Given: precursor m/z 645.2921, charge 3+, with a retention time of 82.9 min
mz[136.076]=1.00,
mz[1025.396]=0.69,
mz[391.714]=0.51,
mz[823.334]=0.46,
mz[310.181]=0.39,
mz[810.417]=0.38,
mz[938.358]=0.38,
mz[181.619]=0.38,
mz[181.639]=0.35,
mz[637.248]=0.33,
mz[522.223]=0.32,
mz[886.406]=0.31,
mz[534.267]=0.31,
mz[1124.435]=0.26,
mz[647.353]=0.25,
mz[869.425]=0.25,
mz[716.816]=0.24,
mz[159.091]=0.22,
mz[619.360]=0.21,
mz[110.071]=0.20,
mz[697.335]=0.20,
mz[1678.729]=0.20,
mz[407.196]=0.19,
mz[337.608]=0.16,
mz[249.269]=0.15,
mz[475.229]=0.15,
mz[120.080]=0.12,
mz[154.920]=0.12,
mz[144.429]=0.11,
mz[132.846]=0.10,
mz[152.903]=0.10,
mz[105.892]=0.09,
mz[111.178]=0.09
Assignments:
- y3, 407.196
- y4, 522.223
- y5, 637.248
- y6, 823.334
- y7, 938.358
- y8, 1025.396
- y9, 1124.435
- b6, 697.335
- b7, 810.417
- internal-PIEHG, 534.267
- internal-PIEHGI, 647.353
- immonium H, 110.071
- immonium Y, 136.076
- immonium W, 159.091
Putative peptide: YPIEHGIVSN(+0.98)WDDMEK (99%)
Elemental formula: C86H124N20O29S
Calculated mass: 1932.8564 Da
Intensity explained: 56%
Cleavages seen: 8 of 15
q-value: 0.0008
Neutral mass: 1932.854 Da
Residues whose order the peaks leave open: Y1-G6, M14-K16

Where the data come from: The sample originates from Arabidopsis thaliana. Sample conditions: genotype: DCS3 overexpression (HA tag); treatment: immunoprecipitation bait DCS3 (HA tag). Protease used: trypsin. Fragmentation: HCD; instrument: Orbitrap Fusion.